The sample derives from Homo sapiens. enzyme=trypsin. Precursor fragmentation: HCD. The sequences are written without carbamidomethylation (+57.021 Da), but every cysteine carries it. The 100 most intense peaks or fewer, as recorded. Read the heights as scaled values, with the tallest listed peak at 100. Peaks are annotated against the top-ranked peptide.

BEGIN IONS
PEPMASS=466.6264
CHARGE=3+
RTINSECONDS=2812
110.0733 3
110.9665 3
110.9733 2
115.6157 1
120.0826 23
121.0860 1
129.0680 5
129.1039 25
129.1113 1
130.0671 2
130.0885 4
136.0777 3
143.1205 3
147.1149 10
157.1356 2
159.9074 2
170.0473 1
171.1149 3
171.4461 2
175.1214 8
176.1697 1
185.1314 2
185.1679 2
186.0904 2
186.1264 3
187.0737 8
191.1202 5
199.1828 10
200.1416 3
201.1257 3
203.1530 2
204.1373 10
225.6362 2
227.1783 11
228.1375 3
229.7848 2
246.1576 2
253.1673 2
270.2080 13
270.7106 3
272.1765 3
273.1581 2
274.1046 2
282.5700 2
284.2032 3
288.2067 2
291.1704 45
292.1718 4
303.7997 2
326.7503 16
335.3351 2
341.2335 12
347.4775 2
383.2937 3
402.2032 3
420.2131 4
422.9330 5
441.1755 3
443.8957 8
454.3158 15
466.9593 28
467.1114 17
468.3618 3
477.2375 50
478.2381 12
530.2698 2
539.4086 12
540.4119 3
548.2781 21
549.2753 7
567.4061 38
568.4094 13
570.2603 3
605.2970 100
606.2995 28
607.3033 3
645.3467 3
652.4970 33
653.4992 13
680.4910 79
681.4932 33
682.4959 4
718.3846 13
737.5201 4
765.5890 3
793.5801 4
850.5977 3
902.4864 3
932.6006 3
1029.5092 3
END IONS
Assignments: 147.1149: y1+ | 204.1373: y2+ | 291.1704: y3+ | 420.2131: y4+ | 477.2375: y5+ | 548.2781: y6+ | 605.2970: y7+ | 718.3846: y8+ | 129.1039: y1-H2O+ | 130.0885: y1-NH3+ | 186.1264: y2-H2O+ | 273.1581: y3-H2O+ | 402.2032: y4-H2O+ | 530.2698: y6-H2O+ | 185.1679: a2+ | 186.0904: int. GAG | 274.1046: int. GES | 284.2032: int. LLG | 468.3618: int. KILL | 292.1718: y3+ isotope | 478.2381: y5+ isotope | 606.2995: y7+ isotope | 607.3033: y7+ 2nd isotope
Best hit: LVKILLLGAGESGK [99%]
Mods: none
Chemical formula: C64H116N16O18
Error: -5.7 ppm
Explained intensity: 40%
Cleavages seen: 8 of 13
Precursor neutral mass: 1396.857 Da
Residues whose order the peaks leave open: L1-L6